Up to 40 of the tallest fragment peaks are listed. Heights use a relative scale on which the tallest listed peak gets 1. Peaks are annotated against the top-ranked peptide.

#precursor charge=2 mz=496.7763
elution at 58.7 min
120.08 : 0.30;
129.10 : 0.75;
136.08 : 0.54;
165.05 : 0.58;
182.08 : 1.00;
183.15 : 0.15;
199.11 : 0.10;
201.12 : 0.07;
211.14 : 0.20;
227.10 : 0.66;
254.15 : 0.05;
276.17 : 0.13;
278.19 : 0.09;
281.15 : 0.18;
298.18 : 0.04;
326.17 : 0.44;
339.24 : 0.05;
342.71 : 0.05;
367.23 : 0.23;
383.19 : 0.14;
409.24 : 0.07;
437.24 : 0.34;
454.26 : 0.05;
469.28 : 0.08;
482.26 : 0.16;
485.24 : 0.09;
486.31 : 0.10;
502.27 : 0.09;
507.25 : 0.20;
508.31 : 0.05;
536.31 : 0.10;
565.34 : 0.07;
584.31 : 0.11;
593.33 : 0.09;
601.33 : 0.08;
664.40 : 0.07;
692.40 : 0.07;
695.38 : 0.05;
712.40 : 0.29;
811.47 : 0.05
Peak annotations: Imm-F at 120.08 | Imm-Y at 136.08 | y1 at 182.08 | b2 at 276.17 | y2 at 281.15 | int(PEV) at 326.17 | int(KPL) at 339.24 | int(PLPE) at 437.24 | b4-NH3 at 469.28 | b4 at 486.31 | y4 at 507.25 | int(PLPEV) at 536.31 | b6-NH3 at 695.38 | b6 at 712.40 | b7 at 811.47
Interpretation: FKPLPEVY
Confidence in the match: 0.95
Modifications: none
Chemical formula: C50H73N9O12
Monoisotopic mass: 991.5379 Da
Mass error: +0.2 ppm
Matched intensity: 48%
Cleavages seen: 4 of 7
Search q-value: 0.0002

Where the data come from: Digestion enzyme: trypsin. For these measurements the instrument was Orbitrap Exploris 480 and fragmentation was done by HCD.